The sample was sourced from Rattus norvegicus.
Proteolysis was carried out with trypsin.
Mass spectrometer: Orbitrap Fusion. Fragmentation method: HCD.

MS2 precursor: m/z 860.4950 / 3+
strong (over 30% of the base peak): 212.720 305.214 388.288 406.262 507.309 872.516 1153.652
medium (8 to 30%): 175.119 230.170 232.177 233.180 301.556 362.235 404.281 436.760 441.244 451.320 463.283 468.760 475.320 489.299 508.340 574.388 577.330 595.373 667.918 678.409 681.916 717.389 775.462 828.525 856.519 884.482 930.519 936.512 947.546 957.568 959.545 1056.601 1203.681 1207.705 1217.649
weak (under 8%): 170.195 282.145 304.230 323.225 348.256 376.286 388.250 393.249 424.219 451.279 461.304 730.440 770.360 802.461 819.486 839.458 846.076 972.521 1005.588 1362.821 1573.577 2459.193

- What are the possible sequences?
  1. (+304.21)-TTPPTQK(+304.21)PPSPPM(+15.99)SGK(+304.21), 0.99

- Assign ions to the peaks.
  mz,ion
282.145,PPS internal
305.214,intact tag
406.262,b1
424.219,PPTQ internal
436.760,y6-CH4SO^2
451.320,y1
468.760,y6^2
489.299,b2-H2O
507.309,b2
508.340,y2
595.373,y3
678.409,y4-CH4SO
681.916,b7^2
730.440,b8^2
775.462,y5-CH4SO
802.461,b5
839.458,y5
856.519,PPTQK(+304.21) internal
872.516,y6-CH4SO
930.519,b6
936.512,y6
959.545,y7-CH4SO
1056.601,y8-CH4SO
1153.652,y9-CH4SO
1217.649,y9
1362.821,b7

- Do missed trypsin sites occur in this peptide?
  There are none.

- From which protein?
  Thyroid hormone responsive protein (Abi2, O35823), residues 98 to 113.

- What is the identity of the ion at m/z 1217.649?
  At m/z 1217.649: y9, corresponding to the last 9 residues (PPSPPMSGK), charge 1+.